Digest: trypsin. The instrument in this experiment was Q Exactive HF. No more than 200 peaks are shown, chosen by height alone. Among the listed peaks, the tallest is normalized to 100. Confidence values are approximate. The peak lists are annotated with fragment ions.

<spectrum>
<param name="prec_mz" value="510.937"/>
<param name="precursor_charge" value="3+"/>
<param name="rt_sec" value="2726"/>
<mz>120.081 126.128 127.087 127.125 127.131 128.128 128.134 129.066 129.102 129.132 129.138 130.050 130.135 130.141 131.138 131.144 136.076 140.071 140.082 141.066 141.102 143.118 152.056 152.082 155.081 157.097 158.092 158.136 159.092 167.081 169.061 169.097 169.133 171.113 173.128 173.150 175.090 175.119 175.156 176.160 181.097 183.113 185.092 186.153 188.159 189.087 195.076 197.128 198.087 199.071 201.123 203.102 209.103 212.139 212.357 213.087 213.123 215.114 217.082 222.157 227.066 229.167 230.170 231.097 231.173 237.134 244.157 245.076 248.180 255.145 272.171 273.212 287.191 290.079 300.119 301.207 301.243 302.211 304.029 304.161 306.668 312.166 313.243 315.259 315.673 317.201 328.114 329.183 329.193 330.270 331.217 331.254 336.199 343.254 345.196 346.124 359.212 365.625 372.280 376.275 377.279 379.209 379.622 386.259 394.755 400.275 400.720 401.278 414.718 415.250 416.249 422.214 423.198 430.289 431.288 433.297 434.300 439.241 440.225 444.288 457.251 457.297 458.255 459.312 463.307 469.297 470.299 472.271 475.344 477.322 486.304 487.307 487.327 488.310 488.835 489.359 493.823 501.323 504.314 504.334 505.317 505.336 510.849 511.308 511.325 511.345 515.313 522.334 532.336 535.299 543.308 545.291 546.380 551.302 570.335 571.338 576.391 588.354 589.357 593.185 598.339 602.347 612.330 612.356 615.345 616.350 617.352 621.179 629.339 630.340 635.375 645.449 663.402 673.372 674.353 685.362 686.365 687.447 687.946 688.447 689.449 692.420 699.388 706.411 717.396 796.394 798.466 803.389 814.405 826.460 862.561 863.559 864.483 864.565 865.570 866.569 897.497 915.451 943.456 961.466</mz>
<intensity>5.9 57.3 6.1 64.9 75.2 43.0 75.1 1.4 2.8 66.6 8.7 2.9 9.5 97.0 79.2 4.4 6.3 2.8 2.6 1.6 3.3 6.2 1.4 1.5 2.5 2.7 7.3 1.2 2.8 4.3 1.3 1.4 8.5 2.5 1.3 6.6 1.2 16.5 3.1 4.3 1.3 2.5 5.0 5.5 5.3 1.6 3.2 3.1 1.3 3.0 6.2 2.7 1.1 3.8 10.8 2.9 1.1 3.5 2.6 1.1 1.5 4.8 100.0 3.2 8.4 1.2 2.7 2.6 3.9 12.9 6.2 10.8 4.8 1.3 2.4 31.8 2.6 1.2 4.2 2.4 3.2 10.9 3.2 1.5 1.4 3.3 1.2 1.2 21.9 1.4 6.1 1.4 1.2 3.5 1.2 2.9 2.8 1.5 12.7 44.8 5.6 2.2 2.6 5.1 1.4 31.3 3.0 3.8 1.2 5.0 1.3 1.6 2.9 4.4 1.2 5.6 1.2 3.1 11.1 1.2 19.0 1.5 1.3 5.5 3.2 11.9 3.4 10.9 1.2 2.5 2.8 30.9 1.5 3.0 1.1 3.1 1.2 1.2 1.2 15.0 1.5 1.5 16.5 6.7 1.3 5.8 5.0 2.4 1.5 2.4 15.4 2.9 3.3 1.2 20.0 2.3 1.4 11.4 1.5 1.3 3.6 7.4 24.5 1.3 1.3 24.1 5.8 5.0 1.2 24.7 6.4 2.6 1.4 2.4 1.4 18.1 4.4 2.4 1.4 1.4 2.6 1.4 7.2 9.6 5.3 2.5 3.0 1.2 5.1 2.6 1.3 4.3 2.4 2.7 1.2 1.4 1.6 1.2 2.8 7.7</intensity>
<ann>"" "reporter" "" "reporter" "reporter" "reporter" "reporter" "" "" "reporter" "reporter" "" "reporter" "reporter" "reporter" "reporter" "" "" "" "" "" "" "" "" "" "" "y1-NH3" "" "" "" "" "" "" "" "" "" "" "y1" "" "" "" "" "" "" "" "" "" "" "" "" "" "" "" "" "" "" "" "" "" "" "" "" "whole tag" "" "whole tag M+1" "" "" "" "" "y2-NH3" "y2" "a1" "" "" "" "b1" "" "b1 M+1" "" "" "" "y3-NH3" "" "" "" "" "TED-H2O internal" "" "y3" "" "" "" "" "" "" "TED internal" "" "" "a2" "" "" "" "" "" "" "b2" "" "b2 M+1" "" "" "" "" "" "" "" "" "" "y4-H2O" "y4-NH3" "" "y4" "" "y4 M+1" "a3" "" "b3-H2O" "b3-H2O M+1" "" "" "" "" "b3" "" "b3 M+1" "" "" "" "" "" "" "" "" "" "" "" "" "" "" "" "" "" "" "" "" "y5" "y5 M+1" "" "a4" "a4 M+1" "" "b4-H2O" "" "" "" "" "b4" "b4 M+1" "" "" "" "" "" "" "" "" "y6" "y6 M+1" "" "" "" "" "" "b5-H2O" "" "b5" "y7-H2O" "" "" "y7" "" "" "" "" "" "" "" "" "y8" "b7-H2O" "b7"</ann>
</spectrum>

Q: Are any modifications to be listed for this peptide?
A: Yes, it has a TMT 6/10/11-plex tag on the N-terminus.

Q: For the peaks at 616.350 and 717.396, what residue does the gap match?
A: Taking the difference yields 101.046, in agreement with threonine (T), residue mass 101.048.

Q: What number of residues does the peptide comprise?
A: Residue count: 12.

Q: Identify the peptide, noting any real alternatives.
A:
1) [TMT6plex]-AVSETEDLQGPR - 99%
Probably mixed in: [TMT6plex]-GQGASPVAMQK[TMT6plex]/3 at m/z 511.29, with y1 376.28, b2 415.25, b3 472.27, y2 504.33, b4 543.31, b5 630.34, y3 635.38, y4 706.41, b7 826.46, b8 897.50